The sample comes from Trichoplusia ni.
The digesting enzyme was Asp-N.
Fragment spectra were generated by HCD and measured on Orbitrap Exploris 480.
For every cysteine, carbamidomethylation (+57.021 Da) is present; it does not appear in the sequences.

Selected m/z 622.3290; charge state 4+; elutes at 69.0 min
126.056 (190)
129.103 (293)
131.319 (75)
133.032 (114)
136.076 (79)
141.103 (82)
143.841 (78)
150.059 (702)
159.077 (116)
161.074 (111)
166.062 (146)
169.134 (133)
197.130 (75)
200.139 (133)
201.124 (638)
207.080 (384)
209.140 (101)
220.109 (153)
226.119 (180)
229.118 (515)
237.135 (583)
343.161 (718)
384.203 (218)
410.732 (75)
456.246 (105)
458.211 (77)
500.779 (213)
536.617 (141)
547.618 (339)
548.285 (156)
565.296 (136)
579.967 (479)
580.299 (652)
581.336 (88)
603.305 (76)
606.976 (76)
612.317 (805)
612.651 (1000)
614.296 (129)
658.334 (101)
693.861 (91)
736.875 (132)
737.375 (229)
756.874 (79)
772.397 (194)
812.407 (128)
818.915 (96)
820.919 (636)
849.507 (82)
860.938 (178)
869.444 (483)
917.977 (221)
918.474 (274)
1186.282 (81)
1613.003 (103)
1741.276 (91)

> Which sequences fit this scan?
DLNIPVPPPASAANEPNAKRQRM
Certainty: very high
Competing matches: n/a

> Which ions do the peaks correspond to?
y(1) = 150.06, internal AS = 159.08, internal PV-CO = 169.13, internal PV = 197.13, internal AK = 200.14, a(2) = 201.12, b(2) = 229.12, b(3) = 343.16, b(4) = 456.25, y(8) 2+ = 500.78, y(15) 3+ = 547.62, y(9) 2+ = 565.30, y(16) 3+ = 579.97, y(16) 3+ isotope = 580.30, y(17) 3+ = 612.32, y(17) 3+ isotope = 612.65, y(13) 2+ = 736.88, y(13) 2+ isotope = 737.38, y(14) 2+ = 772.40, y(15)-NH3 2+ = 812.41, y(15) 2+ = 820.92, y(16)-NH3 2+ = 860.94, y(16) 2+ = 869.44, y(17) 2+ = 917.98, y(17) 2+ isotope = 918.47

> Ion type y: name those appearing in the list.
y1, y8, y9, y13, y14, y15, y16 and y17.

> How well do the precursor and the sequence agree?
The error is +0.4 ppm relative to the theoretical m/z of 622.3288.

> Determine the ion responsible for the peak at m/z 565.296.
The peak at m/z 565.296 is the ion y(9) 2+, which here means the last 9 residues (EPNAKRQRM), charge 2+.